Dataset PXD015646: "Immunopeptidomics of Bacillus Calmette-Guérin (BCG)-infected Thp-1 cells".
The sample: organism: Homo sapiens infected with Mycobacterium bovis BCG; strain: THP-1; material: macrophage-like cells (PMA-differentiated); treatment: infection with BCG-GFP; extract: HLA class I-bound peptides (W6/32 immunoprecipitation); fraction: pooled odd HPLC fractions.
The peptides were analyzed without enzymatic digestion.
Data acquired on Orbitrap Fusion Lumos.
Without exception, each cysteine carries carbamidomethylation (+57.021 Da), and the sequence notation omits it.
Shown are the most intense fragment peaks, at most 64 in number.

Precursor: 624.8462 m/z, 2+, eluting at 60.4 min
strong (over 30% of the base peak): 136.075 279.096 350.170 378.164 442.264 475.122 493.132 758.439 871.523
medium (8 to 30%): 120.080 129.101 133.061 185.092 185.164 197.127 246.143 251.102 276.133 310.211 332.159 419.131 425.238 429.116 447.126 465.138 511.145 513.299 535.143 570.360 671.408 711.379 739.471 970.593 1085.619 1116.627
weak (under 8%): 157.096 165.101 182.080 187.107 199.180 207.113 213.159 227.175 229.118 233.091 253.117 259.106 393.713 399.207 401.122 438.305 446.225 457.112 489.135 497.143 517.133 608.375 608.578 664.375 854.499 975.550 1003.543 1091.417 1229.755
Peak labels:
ion	m/z
y1+ +N	133.06
y2+ +L	246.14
y4+ +PV	442.26
y5+ +K	570.36
y6+ +T	671.41
y7+ +S	758.44
y8+ +L	871.52
y9+ +V	970.59
y10+ +D	1085.62
b2+ +YD	279.10
b3+ +V	378.16
b9+	1003.54
b10+ +L	1116.63
y2-NH3+	229.12
y4-NH3+	425.24
y8-NH3+	854.50
a2+	251.10
a3+	350.17
a9+	975.55
internal VL-CO	185.16
internal PV	197.13
internal VL	213.16
internal PVL	310.21
internal KPVL	438.31
imm Y	136.08
Peptide candidates:
  YDVLSTKPVLN (99%)
Modifications: none; Calculated mass: 1247.6762 Da; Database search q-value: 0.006; Source protein: Acid ceramidase (ASAH1, Q13510); Observed mass: 1247.678 Da; Order not shown by the fragments: P8-V9